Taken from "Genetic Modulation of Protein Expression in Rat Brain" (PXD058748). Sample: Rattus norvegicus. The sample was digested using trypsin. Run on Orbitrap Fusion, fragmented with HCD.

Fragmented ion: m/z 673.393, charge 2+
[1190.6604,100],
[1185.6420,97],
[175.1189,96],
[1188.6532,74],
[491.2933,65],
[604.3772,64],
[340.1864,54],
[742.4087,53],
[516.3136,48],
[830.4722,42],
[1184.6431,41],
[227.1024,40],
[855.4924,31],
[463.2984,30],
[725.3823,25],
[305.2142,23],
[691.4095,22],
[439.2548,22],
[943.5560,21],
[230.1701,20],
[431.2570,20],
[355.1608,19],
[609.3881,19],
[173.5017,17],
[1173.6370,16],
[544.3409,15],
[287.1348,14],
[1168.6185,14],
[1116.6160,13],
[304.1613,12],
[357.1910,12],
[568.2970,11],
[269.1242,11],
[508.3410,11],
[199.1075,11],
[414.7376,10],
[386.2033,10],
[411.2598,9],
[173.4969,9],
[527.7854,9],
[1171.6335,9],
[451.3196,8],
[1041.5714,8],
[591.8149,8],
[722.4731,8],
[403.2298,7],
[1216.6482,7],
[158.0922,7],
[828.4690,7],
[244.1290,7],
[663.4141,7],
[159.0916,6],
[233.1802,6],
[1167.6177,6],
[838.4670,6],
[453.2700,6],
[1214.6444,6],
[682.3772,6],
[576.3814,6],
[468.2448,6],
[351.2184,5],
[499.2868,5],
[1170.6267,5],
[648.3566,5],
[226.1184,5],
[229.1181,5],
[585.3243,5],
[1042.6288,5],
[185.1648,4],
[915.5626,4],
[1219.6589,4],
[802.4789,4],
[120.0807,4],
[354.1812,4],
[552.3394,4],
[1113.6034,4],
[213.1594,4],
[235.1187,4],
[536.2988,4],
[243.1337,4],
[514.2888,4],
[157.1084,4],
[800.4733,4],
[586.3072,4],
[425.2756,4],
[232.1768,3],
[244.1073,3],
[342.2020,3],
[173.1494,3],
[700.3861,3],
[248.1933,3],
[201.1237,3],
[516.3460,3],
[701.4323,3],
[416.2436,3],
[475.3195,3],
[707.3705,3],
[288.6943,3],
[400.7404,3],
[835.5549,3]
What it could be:
#1 (+304.21)-WLPELVER	secure
Mods: a TMTpro tag on the N-terminus | Calculated monoisotopic mass: 1344.7726 Da | Explained intensity: 45% | Bonds covered: 7 of 7 | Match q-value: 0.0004
Assigned peaks:
157.1084: y1-H2O
158.0922: y1-NH3
159.0916: imm. W
175.1189: y1
287.1348: y2-NH3
304.1613: y2
305.2142: whole tag
340.1864: internal-LPE
342.2020: internal-ELV
386.2033: y3-NH3
403.2298: y3
439.2548: internal-PELV
453.2700: internal-LPEL
463.2984: a1
491.2933: b1
499.2868: y4-NH3
516.3136: y4
568.2970: internal-PELVE
576.3814: a2
604.3772: b2
701.4323: b3
725.3823: y6-NH3
742.4087: y6
802.4789: a4
830.4722: b4
838.4670: y7-NH3
855.4924: y7
915.5626: a5
943.5560: b5
1042.6288: b6